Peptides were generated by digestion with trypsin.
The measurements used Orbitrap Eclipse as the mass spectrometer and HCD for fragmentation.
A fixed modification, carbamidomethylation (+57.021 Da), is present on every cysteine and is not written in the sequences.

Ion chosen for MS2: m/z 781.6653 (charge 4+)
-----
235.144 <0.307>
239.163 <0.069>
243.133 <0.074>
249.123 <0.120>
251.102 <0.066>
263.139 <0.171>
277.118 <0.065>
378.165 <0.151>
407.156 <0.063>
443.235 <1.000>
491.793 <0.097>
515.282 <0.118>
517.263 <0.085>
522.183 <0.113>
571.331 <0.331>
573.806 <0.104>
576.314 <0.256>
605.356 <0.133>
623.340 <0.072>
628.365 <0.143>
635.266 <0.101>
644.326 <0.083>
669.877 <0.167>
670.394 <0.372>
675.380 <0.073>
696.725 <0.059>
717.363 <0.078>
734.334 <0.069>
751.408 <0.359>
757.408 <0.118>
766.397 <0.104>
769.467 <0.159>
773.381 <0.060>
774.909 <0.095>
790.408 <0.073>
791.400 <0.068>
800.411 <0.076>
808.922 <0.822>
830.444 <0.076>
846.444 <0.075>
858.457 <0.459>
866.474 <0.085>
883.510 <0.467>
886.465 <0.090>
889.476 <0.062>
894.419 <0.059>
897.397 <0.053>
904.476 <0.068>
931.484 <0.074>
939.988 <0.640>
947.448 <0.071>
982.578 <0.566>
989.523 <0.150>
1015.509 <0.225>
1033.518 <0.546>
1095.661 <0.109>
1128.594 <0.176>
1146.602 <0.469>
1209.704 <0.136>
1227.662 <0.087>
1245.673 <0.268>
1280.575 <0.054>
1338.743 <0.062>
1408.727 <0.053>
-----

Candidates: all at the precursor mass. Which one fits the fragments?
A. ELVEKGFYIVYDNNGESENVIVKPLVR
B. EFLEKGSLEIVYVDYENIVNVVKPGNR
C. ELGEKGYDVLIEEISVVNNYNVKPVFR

Choice B (EFLEKGSLEIVYVDYENIVNVVKPGNR). Match counts for b and y ions: 1 for A, 27 for B and 3 for C.

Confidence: confident
Ion assignments: 235.144: internal VY-CO; 243.133: internal LE; 249.123: a2; 263.139: internal VY; 277.118: b2; 378.165: internal YVD; 407.156: internal YEN; 443.235: y4; 491.793: y9++; 517.263: b9++; 522.183: internal DYEN; 571.331: y5; 573.806: b10++; 605.356: y11++; 623.340: b11++; 669.877: y12++; 670.394: y6; 751.408: y13++; 769.467: y7; 773.381: b7-H2O; 791.400: b7; 800.411: y14-NH3++; 808.922: y14++; 858.457: y15++; 883.510: y8; 886.465: b8-H2O; 904.476: b8; 939.988: y16++; 982.578: y9; 989.523: y17++; 1015.509: b9-H2O; 1033.518: b9; 1095.661: y10; 1128.594: b10-H2O; 1146.602: b10; 1209.704: y11; 1227.662: b11-H2O; 1245.673: b11; 1338.743: y12; 1408.727: b12